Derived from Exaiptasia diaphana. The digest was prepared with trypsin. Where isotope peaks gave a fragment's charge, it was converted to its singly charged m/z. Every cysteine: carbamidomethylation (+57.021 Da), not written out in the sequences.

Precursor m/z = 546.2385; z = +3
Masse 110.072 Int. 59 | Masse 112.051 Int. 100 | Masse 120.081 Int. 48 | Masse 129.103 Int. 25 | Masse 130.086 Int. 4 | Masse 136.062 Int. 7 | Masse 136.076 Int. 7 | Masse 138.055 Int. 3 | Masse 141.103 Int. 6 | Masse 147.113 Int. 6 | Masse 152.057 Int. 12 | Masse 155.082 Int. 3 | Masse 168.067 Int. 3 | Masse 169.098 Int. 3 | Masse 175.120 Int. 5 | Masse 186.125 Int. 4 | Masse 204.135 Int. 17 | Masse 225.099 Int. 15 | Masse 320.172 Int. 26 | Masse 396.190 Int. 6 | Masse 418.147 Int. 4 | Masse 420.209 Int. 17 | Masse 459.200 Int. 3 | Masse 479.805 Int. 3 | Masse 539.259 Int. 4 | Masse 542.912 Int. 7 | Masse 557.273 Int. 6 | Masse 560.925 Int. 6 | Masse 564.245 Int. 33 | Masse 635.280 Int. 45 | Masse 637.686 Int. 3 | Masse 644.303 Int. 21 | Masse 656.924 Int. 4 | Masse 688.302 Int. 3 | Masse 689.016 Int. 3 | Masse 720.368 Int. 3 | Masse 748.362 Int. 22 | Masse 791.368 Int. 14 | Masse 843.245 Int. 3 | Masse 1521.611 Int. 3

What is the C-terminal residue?
Lysine, written K.

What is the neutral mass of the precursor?
In daltons, 1635.694, from (m/z − 1.00728) × 3.

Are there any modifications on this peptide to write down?
Yep: phosphorylation on S1.

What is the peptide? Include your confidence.
- S(+79.97)LHEDAIFSHSEGK	0.99

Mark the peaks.
147.11 -> y(1) | 204.14 -> y(2) | 420.21 -> y(4) | 557.27 -> y(5) | 644.30 -> y(6) | 791.37 -> y(7) | 396.19 -> y(7) 2+ | 418.15 -> b(3) | 129.10 -> y(1)-H2O | 130.09 -> y(1)-NH3 | 186.13 -> y(2)-H2O | 539.26 -> y(5)-H2O | 320.17 -> b(3)-H3PO4 | 564.25 -> b(5)-H3PO4 | 635.28 -> b(6)-H3PO4 | 748.36 -> b(7)-H3PO4 | 225.10 -> internal-SH | 459.20 -> internal-FSHS | 110.07 -> Imm-H | 120.08 -> Imm-F

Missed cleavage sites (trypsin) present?
No missed cleavages.

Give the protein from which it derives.
FH2 domain-containing protein (A0A913YIB5), residues 633 to 646 (not unique: other genes encoding it, 1).

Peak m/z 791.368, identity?
The ion y(7) gives the peak at m/z 791.368; it corresponds to the last 7 residues (FSHSEGK), charge 1+.